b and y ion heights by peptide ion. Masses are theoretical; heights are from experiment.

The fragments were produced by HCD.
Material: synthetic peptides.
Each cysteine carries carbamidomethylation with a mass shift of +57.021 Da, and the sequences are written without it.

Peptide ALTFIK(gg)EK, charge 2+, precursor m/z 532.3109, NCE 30
(879.493 999) y6;
(631.377 599) y4;
(778.446 529) y5;
(185.128 440) b2;
(518.293 440) y3;
(286.176 170) b3;
(440.250 120) y6++;
(147.113 60) y1;
(276.155 60) y2;
(433.245 40) b4;
(389.727 30) y5++;
(496.792 30) y7++;
(992.578 10) y7

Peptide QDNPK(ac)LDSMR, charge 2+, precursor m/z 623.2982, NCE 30
(888.461 999) y7;
(444.734 979) y7++;
(621.302 579) y5;
(508.218 410) y4;
(1002.504 340) y8;
(393.191 310) y3;
(244.093 250) b2;
(791.408 180) y6;
(358.136 160) b3;
(175.119 140) y1;
(455.188 130) b4;
(1117.531 130) y9;
(501.755 120) y8++;
(306.159 30) y2

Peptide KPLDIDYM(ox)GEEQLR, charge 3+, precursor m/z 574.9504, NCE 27
(731.368 999) y6;
(845.440 490) b7;
(682.377 410) b6;
(545.304 400) y4;
(439.705 140) y7++;
(674.347 120) y5;
(521.237 110) y8++;
(416.262 100) y3;
(878.404 100) y7;
(496.742 90) b8++;
(175.119 80) y1;
(567.350 70) b5;
(288.203 60) y2;
(423.224 50) b7++;
(992.476 50) b8;
(454.266 40) b4;
(1049.497 40) b9;
(339.239 30) b3;
(366.188 30) y6++;
(525.252 30) b9++;
(226.155 20) b2;
(341.692 20) b6++;
(589.774 20) b10++;
(654.295 10) b11++;
(1041.467 10) y8;
(1178.540 10) b10

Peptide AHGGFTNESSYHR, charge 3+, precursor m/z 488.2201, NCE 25
(649.305 999) y5;
(209.103 746) b2;
(627.779 746) y11++;
(562.273 732) y4;
(685.305 422) b7;
(475.241 324) y3;
(778.348 310) y6;
(325.156 281) y5++;
(470.215 267) b5;
(571.262 253) b6;
(312.178 225) y2;
(814.348 197) b8;
(175.119 183) y1;
(407.678 141) b8++;
(892.391 141) y7;
(281.640 127) y4++;
(497.223 98) y8++;
(266.125 84) b3;
(389.678 84) y6++;
(446.699 84) y7++;
(238.124 56) y3++;
(570.757 56) y9++;
(599.268 56) y10++;
(343.156 42) b7++;
(451.194 42) b9++;
(993.438 42) y8;
(156.593 28) y2++;
(286.135 28) b6++;
(323.146 28) b4;
(644.771 28) b12++;
(1151.475 28) b11;
(696.308 14) y12++;
(901.380 14) b9;
(988.412 14) b10

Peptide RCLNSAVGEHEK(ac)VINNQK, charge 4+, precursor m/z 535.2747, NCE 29
(718.878 999) y12++;
(669.344 779) y11++;
(631.298 410) b5;
(702.335 260) b6;
(576.312 180) y9++;
(503.257 170) y4;
(754.397 170) y13++;
(544.266 150) b4;
(316.153 140) b5++;
(616.341 140) y5;
(430.223 120) b3;
(147.113 100) y1;
(797.913 100) y14++;
(661.330 90) y17+++;
(389.214 70) y3;
(317.139 50) b2;
(885.515 50) y7;
(712.341 40) b12++;
(715.410 40) y6;
(272.637 30) b4++

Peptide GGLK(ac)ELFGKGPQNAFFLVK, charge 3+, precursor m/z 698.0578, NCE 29
(847.967 999) y15++;
(653.369 819) y12++;
(783.446 789) y14++;
(726.904 769) y13++;
(1120.615 460) y10;
(933.020 430) y16++;
(398.240 320) b4;
(147.113 280) y1;
(228.134 230) b3;
(624.859 220) y11++;
(246.181 190) y2;
(838.482 180) y7;
(1063.594 170) y9;
(359.265 120) y3;
(532.300 120) y9++;
(640.366 120) b6;
(527.282 80) b5;
(787.435 70) b7;
(724.439 60) y6;
(506.334 40) y4;
(560.811 40) y10++

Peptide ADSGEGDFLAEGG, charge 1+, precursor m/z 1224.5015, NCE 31
(779.284 999) b8;
(632.216 777) b7;
(892.368 577) b9;
(274.103 377) b3;
(460.167 322) b5;
(963.405 266) b10;
(187.071 189) b2

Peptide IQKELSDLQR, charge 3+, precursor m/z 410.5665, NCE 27
(618.321 999) y5;
(416.262 791) y3;
(494.775 770) y8++;
(531.289 770) y4;
(860.447 666) y7;
(731.405 500) y6;
(303.178 479) y2;
(558.804 312) y9++;
(175.119 270) y1;
(242.150 208) b2;
(499.287 146) b4;
(407.719 83) b7++;
(208.634 62) y3++;
(814.430 62) b7;
(306.689 21) b5++;
(309.664 21) y5++;
(370.245 21) b3;
(612.372 21) b5

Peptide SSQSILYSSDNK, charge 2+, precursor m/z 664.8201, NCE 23
(826.394 999) y7;
(713.310 689) y6;
(550.247 430) y5;
(1026.510 370) y9;
(577.788 290) y10++;
(503.246 200) b5;
(939.478 200) y8;
(390.162 190) b4;
(616.330 170) b6;
(463.215 140) y4;
(303.130 90) b3;
(261.156 70) y2;
(779.393 70) b7;
(175.071 60) b2;
(376.183 50) y3;
(1154.569 50) y10;
(621.304 40) y11++;
(866.425 30) b8;
(147.113 20) y1;
(1068.484 10) b10

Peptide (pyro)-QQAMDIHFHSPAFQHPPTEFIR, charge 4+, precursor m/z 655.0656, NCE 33
(859.467 999) y7;
(430.237 859) y7++;
(240.098 569) b2;
(311.135 539) b3;
(762.414 440) y6;
(720.375 370) y12++;
(649.992 170) y16+++;
(726.029 170) y18+++;
(381.711 150) y6++;
(832.421 140) y14++;
(763.891 120) y13++;
(769.709 120) y19+++;
(905.955 110) y15++;
(996.526 110) y8;
(498.767 100) y8++;
(793.388 100) y20+++;
(175.119 90) y1;
(557.202 70) b5;
(636.330 70) y10++;
(665.362 70) y5;
(687.687 70) y17+++;
(435.271 60) y3;
(480.586 60) y12+++;
(671.849 60) y11++;
(546.240 50) b9++;
(747.335 50) b13++;
(807.345 50) b7;
(954.414 50) b8;
(564.314 40) y4;
(589.756 40) b10++;
(673.801 40) b12++;
(811.364 40) b14++;
(442.175 30) b4;
(974.484 30) y16++;
(1124.585 30) y9;
(333.184 20) y5++;
(555.283 20) y14+++;
(562.796 20) y9++;
(604.306 20) y15+++;
(1178.505 20) b10;
(1439.743 20) y12

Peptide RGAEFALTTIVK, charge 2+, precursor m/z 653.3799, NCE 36
(947.495 999) b9;
(632.315 739) b6;
(246.181 579) y2;
(147.113 549) y1;
(1060.579 509) b10;
(745.399 450) b7;
(846.447 230) b8;
(316.661 160) b6++;
(373.203 150) b7++;
(1159.647 150) b11;
(423.727 120) b8++;
(561.278 110) b5;
(414.210 90) b4;
(359.265 80) y3;
(460.313 20) y4;
(561.361 20) y5